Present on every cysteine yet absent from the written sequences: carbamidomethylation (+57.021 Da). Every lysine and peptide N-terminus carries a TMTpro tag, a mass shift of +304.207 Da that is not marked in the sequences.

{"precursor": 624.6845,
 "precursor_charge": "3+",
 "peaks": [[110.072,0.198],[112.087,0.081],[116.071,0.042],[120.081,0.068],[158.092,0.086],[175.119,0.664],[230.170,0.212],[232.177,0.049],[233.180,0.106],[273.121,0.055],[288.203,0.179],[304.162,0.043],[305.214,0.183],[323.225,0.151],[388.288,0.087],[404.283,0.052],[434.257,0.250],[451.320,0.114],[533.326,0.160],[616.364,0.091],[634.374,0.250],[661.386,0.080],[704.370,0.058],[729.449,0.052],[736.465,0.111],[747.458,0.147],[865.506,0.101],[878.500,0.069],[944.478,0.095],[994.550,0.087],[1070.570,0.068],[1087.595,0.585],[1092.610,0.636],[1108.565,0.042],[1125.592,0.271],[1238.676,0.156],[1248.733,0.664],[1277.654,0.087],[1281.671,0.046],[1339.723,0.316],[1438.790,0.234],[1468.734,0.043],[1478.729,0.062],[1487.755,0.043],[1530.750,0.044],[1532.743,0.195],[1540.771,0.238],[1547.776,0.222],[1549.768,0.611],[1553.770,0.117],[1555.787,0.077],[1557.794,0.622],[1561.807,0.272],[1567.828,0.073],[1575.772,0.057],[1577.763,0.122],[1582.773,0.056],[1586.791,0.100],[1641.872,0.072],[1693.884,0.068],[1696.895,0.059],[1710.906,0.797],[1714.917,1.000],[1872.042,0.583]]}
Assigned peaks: [(175.119, "y1+ +R"), (304.162, "y2+ +E"), (736.465, "y3+ +K"), (865.506, "y4+ +E"), (994.550, "y5+ +E"), (1125.592, "y6+ +M"), (1238.676, "y7+ +I"), (1339.723, "y8+ +T"), (1438.790, "y9+ +V"), (434.257, "b1+ +E"), (533.326, "b2+ +V"), (634.374, "b3+ +T"), (747.458, "b4+ +I"), (878.500, "b5+ +M"), (158.092, "y1-NH3+"), (1108.565, "y6-NH3+"), (616.364, "b3-H2O+"), (729.449, "b4-H2O+"), (1872.042, "prec+"), (112.087, "imm R-NH3"), (305.214, "tag ion")]
Putative peptide: EVTIMEEKER, probability 99%
Modified residues: only the fixed ones | Chemical formula: C68[13C]14H140N16[15N]4O26S | Protein: Titin (TTN, Q8WZ42) | Organism: Homo sapiens | Precursor neutral mass: 1871.032 Da | Residues the ladder does not order: none

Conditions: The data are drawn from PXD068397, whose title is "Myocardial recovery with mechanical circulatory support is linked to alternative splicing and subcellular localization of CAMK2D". Taxon: Homo sapiens. Cleavage enzyme: trypsin. Instrument used: Q Exactive HF-X. Processing: isotope clusters collapsed and converted to charge 1; other peaks left as measured.